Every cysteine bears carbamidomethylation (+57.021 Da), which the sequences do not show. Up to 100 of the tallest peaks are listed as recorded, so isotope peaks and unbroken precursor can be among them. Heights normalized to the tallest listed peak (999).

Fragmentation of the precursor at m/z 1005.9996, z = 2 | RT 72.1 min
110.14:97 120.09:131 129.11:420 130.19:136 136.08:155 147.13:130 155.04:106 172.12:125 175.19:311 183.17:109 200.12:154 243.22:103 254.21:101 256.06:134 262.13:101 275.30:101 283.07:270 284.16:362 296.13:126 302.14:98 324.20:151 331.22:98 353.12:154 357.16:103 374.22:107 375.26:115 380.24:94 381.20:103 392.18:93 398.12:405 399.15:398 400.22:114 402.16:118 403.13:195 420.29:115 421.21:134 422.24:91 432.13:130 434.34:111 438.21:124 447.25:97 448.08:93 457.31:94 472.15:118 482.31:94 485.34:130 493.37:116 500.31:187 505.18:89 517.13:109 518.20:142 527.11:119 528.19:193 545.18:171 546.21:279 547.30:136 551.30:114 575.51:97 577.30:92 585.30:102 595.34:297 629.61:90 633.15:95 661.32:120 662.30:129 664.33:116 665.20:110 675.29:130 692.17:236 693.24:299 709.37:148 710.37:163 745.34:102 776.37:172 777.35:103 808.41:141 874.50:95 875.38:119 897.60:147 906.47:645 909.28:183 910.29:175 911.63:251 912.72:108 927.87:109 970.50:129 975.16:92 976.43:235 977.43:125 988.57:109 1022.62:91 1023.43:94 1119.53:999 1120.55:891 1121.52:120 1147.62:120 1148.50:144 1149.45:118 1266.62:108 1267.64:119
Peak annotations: 175.19: y1 +R, 432.13: y3 +QE, 595.34: y4 +Y, 709.37: y5 +N, 808.41: y6 +V, 909.28: y7 +T, 1022.62: y8 +L, 1119.53: y9 +P, 1266.62: y10 +F, 906.47: y15(2+), 200.12: b2 +AK, 745.34: b7, 577.30: y4-18, 183.17: b2-17, 874.50: b8-18, 875.38: b8-17, 172.12: a2, 120.09: imm F, 136.08: imm Y, 1120.55: y9+i
First choice: AKPGQ(+0.98)DFFPLTVNYQER
Chance of being right: 70%
Next best: AKPGQDFFPLTVN(+0.98)YQER, 10%
These differ only in where the modification sits.

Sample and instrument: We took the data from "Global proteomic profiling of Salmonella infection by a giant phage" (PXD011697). The biological material was derived from Salmonella phage SPN3US. Protein digestion was performed with trypsin. The instrument was Orbitrap Fusion Lumos. MS2 resolution: low (0.5 m/z tolerance).